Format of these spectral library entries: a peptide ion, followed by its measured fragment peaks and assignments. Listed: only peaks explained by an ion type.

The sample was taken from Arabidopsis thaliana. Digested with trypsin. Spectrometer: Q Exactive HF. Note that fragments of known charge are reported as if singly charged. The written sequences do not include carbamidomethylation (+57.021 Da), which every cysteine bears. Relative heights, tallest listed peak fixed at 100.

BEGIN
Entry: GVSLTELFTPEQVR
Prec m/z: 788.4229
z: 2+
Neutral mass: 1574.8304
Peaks
	129.102 : 11 <a2>
	157.097 : 11 <b2>
	173.129 : 6 <int SL-CO>
	175.119 : 8 <y1>
	201.124 : 6 <int SL>
	226.119 : 14 <b3-H2O>
	231.097 : 6 <int TE>
	244.129 : 24 <b3>
	284.161 : 6 <int SLT-H2O>
	302.171 : 6 <int SLT>
	339.203 : 13 <b4-H2O>
	344.181 : 8 <int LTE>
	402.247 : 6 <y3>
	431.214 : 4 <int SLTE>
	440.252 : 5 <b5-H2O>
	458.261 : 6 <b5>
	551.284 : 6 <y9-NH3^2>
	569.295 : 10 <b6-H2O>
	587.305 : 5 <b6>
	601.317 : 5 <y10-H2O^2>
	611.318 : 4 <y5-NH3>
	628.342 : 65 <y5>
	682.380 : 7 <b7-H2O>
	729.389 : 64 <y6>
	858.445 : 4 <y7-H2O>
	876.458 : 100 <y7>
	989.543 : 56 <y8>
	1100.570 : 6 <y9-H2O>
	1118.584 : 45 <y9>
	1201.613 : 4 <y10-H2O>
	1219.630 : 62 <y10>
	1419.737 : 4 <y12>
END
Confidence: very high, 99%

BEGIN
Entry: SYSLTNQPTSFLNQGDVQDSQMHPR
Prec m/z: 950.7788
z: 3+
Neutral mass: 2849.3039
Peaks
	223.108 : 14 <a2>
	251.102 : 9 <b2>
	272.171 : 18 <y2>
	320.124 : 12 <b3-H2O>
	338.134 : 11 <b3>
	409.231 : 6 <y3>
	433.206 : 8 <b4-H2O>
	755.363 : 7 <y6>
	794.366 : 5 <b7>
	870.390 : 6 <y7>
	998.447 : 10 <y8>
	1097.513 : 7 <y9>
	1150.039 : 6 <y20^2>
	1200.560 : 8 <y21^2>
	1269.564 : 13 <y11>
	1511.668 : 9 <y13>
	1858.865 : 6 <y16>
	1959.901 : 5 <y17>
	2038.920 : 16 <y18-H2O>
	2056.949 : 100 <y18>
	2166.988 : 21 <y19-H2O>
	2382.061 : 9 <y21-H2O>
	2400.081 : 13 <y21>
	2600.205 : 8 <y23>
END
Confidence: very high, 99%

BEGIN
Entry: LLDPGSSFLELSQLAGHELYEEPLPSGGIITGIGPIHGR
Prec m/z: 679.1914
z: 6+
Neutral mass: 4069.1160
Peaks
	293.113 : 3 <int YE>
	299.136 : 3 <int PSGG>
	342.202 : 6 <b3>
	369.200 : 4 <y3>
	412.219 : 7 <int PSGGI>
	525.304 : 4 <int PSGGII>
	579.337 : 10 <y5>
	636.358 : 24 <y6>
	670.339 : 5 <b7>
	749.443 : 4 <y7>
	806.465 : 12 <y8>
	817.409 : 12 <b8>
	907.511 : 20 <y9>
	930.501 : 5 <b9>
	1020.597 : 14 <y10>
	1059.537 : 10 <b10>
	1247.724 : 7 <y13>
	1334.757 : 8 <y14>
	1413.797 : 7 <y15-H2O>
	1431.808 : 100 <y15>
	1641.947 : 6 <y17>
	1894.951 : 4 <b18>
	2008.041 : 6 <b19>
	2171.097 : 3 <b20>
	2300.138 : 4 <b21>
END
Confidence: very high, 99%

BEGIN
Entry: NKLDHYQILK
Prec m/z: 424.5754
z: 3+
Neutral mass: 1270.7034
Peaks
	88.040 : 24 <imm(D)>
	129.102 : 65 <y1-H2O>
	130.086 : 36 <y1-NH3>
	136.076 : 58 <imm(Y)>
	147.113 : 46 <y1>
	260.197 : 17 <y2>
	418.900 : 27 <precursor-NH3^3>
	518.294 : 100 <int YQIL>
	664.404 : 19 <y5>
	801.461 : 23 <y6>
	899.435 : 40 <b7>
	916.485 : 19 <y7>
	1029.573 : 32 <y8>
	1157.670 : 18 <y9>
	1271.709 : 52 <precursor>
END
Confidence: very high, 99%